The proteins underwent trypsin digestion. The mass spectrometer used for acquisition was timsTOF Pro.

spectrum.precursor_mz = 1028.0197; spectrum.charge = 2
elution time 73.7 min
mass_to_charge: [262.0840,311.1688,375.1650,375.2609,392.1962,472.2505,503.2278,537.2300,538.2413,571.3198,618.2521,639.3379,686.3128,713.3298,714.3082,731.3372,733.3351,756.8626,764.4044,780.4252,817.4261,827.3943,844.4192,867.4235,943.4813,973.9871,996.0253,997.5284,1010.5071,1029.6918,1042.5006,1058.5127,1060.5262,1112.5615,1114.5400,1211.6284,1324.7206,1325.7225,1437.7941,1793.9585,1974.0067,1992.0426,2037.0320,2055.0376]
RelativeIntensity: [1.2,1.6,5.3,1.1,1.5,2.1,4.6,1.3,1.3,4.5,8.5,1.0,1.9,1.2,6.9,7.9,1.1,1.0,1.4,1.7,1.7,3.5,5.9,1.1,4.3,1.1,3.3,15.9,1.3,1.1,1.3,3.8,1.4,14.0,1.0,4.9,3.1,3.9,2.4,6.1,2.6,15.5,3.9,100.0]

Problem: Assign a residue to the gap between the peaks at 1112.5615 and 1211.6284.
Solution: A gap of 99.0669 fits valine (V), residue mass 99.0684.

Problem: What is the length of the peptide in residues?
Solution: 18 residues.

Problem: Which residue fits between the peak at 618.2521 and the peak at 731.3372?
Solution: Peak-to-peak difference 113.0851; matches leucine or isoleucine (L/I), residue mass 113.0841.

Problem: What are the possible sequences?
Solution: M(ox)NLQDLLVDPETVVHSTK
Certainty: very strong, 99%
Alternatives: none found

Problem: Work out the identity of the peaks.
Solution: 262.0840 = b2 | 311.1688 = b3-CH4SO | 375.1650 = b3 | 472.2505 = y4 | 503.2278 = b4 | 571.3198 = y5 | 618.2521 = b5 | 713.3298 = b6-H2O | 714.3082 = b6-NH3 | 731.3372 = b6 | 780.4252 = b7-CH4SO | 827.3943 = b7-NH3 | 844.4192 = b7 | 943.4813 = b8 | 996.0253 = precursor-CH4SO 2+ | 997.5284 = y9 | 1058.5127 = b9 | 1112.5615 = y10 | 1211.6284 = y11 | 1324.7206 = y12 | 1325.7225 = y12 isotope | 1437.7941 = y13 | 1793.9585 = y16 | 2055.0376 = precursor

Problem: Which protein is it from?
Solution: B30.2/SPRY domain-containing protein (GSONMT00061512001, A0A060WJB1, Oncorhynchus mykiss), residues 198 to 215.